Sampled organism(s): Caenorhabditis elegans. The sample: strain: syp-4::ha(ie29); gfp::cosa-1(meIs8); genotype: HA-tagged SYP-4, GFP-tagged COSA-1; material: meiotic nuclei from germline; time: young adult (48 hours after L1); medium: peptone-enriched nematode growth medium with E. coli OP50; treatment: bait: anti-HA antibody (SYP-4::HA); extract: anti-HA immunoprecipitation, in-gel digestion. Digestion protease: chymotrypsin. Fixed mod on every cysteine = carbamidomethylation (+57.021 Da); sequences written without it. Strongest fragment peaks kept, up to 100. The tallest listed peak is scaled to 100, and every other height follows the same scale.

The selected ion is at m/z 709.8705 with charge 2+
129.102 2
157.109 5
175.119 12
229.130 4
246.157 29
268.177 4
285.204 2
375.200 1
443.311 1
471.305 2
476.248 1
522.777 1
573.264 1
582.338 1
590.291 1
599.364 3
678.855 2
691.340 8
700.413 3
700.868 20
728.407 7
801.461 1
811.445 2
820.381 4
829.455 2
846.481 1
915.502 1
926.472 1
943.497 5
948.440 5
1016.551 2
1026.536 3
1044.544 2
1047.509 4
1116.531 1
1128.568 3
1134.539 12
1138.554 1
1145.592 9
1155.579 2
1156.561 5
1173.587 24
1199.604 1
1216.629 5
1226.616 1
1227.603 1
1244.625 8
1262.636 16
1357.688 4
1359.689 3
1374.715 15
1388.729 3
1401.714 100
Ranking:
1. RKSVQETNTEAR (prob. 99%)
Calculated mass: 1417.7274 Da | Share of listed intensity explained: 63% | Cleavages seen: 11 of 11 | From protein: Synaptonemal complex protein 4 (syp-4, Q9N5K3) | Residues: 120-131 | Taxon: Caenorhabditis elegans | Precursor neutral mass: 1417.726 Da | Termini: one end was not made by the enzyme
What each peak is:
mz,ion
246.16,y2
1173.59,b10
700.87,precursor-H2O++
1262.64,y11
1134.54,y10
175.12,y1
1145.59,a10
691.34,y6
1244.63,b11
728.41,b6
943.50,b8
157.11,y1-H2O
1156.56,b10-NH3
1216.63,a11
948.44,y8
268.18,b2-NH3
1047.51,y9
229.13,y2-NH3
820.38,y7
1026.54,b9-H2O
700.41,a6
599.36,b5
829.46,b7
1155.58,b10-H2O
1016.55,a9
1044.54,b9
811.45,b7-H2O
471.31,b4
285.20,b2
522.78,b9++
1227.60,b11-NH3
443.31,a4
926.47,b8-NH3
573.26,y5-NH3
590.29,y5
476.25,y4
1116.53,y10-H2O
1226.62,b11-H2O
582.34,b5-NH3
915.50,a8
375.20,y3
801.46,a7